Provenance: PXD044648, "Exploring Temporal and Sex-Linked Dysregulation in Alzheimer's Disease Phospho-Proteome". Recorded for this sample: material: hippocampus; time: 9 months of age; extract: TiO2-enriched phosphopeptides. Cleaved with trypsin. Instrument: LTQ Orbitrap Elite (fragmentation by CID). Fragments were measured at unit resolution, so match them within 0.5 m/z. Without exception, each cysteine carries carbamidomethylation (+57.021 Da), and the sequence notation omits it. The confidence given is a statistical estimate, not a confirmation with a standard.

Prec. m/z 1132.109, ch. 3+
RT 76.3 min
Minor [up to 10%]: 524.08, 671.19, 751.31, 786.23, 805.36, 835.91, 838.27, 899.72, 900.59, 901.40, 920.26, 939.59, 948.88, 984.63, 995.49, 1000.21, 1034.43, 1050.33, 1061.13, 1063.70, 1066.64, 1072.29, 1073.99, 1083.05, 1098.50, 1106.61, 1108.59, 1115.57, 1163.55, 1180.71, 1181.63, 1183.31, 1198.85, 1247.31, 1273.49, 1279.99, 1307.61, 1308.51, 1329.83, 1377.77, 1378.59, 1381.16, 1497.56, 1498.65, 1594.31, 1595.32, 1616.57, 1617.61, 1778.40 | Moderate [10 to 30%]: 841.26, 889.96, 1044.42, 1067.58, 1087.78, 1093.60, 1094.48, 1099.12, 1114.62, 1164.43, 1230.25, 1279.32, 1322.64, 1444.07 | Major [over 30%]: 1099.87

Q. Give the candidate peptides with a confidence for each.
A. GYSSLDQSPDEKPLVALDT[Phospho]DS[Phospho]DDDFDM[Oxidation]SR (almost certain, 98%)

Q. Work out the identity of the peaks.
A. precursor-H3PO4^3+ = 1099.87, y17^2+ = 1044.42, y24^2+ = 1444.07, y21^2+ = 1279.32, y21-H3PO4^2+ or y20^2+ = 1230.25, y19-NH3^2+ or y19-H2O^2+ = 1164.43, y14-H3PO4^2+ = 841.26, y14^2+ = 889.96, y22^2+ = 1322.64, b22^2+ = 1247.31, b15 = 1616.57, b19-H3PO4^2+ = 1000.21, y5 = 671.19, y13-H3PO4^2+ = 805.36, y18^2+ = 1108.59, y12 isotope = 1595.32, y17-H3PO4^2+ = 995.49, b20^2+ = 1106.61, b10 = 1050.33, y22-H3PO4^2+ = 1273.49, b8 = 838.27, y12 = 1594.31, y15^2+ = 939.59, y9 = 1183.31, b22-H3PO4^2+ = 1198.85, b12 = 1307.61, y4 = 524.08, y6 = 786.23, b15 isotope = 1617.61, b7 = 751.31, b12 isotope = 1308.51

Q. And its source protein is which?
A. Protein FAM219A (Fam219a, Q9D772), residues 67 to 95.

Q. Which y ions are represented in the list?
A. y4, y5, y6, y9, y12, y14, y15, y17, y18, y21, y22 and y24.

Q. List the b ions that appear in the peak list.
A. b7, b8, b10, b12, b15, b20 and b22.